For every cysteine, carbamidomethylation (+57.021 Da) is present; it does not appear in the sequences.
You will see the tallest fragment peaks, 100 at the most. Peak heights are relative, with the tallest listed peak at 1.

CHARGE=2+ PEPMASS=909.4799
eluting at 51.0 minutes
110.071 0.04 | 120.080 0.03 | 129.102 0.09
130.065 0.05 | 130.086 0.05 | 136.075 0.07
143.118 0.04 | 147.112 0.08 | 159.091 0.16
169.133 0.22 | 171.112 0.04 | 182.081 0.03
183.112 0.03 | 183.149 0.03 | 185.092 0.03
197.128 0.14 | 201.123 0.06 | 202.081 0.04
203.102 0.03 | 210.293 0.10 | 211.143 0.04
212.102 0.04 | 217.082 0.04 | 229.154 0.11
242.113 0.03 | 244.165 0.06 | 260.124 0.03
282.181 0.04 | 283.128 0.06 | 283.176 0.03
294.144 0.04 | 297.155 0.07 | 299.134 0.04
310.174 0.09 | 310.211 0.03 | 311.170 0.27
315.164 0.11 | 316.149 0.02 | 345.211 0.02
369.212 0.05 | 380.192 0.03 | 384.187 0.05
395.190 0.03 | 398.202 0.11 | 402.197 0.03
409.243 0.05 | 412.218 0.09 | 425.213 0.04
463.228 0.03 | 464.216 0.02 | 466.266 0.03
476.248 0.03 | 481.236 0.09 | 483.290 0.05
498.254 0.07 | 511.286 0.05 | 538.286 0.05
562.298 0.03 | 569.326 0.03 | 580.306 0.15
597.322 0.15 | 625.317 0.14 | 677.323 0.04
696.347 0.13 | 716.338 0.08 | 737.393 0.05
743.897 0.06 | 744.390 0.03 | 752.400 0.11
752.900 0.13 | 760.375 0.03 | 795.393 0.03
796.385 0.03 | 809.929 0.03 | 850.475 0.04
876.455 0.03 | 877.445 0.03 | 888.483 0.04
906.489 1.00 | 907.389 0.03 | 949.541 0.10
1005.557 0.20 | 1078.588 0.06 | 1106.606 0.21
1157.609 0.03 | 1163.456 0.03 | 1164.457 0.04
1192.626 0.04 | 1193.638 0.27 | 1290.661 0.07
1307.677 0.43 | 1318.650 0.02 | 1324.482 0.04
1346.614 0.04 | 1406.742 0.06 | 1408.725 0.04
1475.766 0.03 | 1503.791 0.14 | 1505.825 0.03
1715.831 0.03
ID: ISNPVNSTVPIASEVYK
Conf.: 0.90
Lower-ranked matches: -
Monoisotopic mass: 1816.9571 Da; Bonds covered: 14 of 16; Protein: Malate dehydrogenase (LOC116287870, A0A6P8H4G2); Protein positions: 145-161; Specificity: one end was not made by the enzyme
Peak identities:
- y1, 147.11
- y2, 310.17
- y3, 409.24
- y4, 538.29
- y5, 625.32
- y6, 696.35
- y8, 906.49
- y9, 1005.56
- y10, 1106.61
- y11^2, 597.32
- y12, 1307.68
- y13, 1406.74
- y14, 1503.79
- y14^2, 752.40
- b2, 201.12
- b3, 315.16
- b4, 412.22
- b5, 511.29
- b12, 1193.64
- y1-H2O, 129.10
- y1-NH3, 130.09
- y8-H2O, 888.48
- y12-NH3, 1290.66
- b2-H2O, 183.11
- b3-H2O, 297.16
- b4-NH3, 395.19
- b8-H2O, 795.39
- b8-NH3, 796.39
- a5, 483.29
- int(PV-CO), 169.13
- int(PI-CO), 183.15
- int(PV), 197.13
- int(SN), 202.08
- int(PI), 211.14
- int(NP), 212.10
- int(SE), 217.08
- int(PIA), 282.18
- int(SNP), 299.13
- int(VPI), 310.21
- int(NPV), 311.17
- int(SEV), 316.15
- int(PIAS), 369.21
- int(SNPV), 398.20
- int(VNST), 402.20
- int(NPVN), 425.21
- int(PIASE), 498.25
- imm. Y, 136.08
- y14^2 isotope, 752.90

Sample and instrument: This sample is of Actinia fragacea origin. Proteome survey of the sea anemone Actinia fragacea, comparing the venomous nematocyst extract with four tissues (acrorhagi, tentacles, mesenteric filaments, column) and mucus secretion. Nematocysts were isolated from pooled tentacles of specimen batches, and tissues and mucus were dissected from three specimens, to catalogue toxins, antimicrobial peptides and other bioactive proteins. The sample: extract: SDT buffer protein extract, trypsin digest. Peptides were produced with trypsin as the protease. Instrument of acquisition: Q Exactive HF.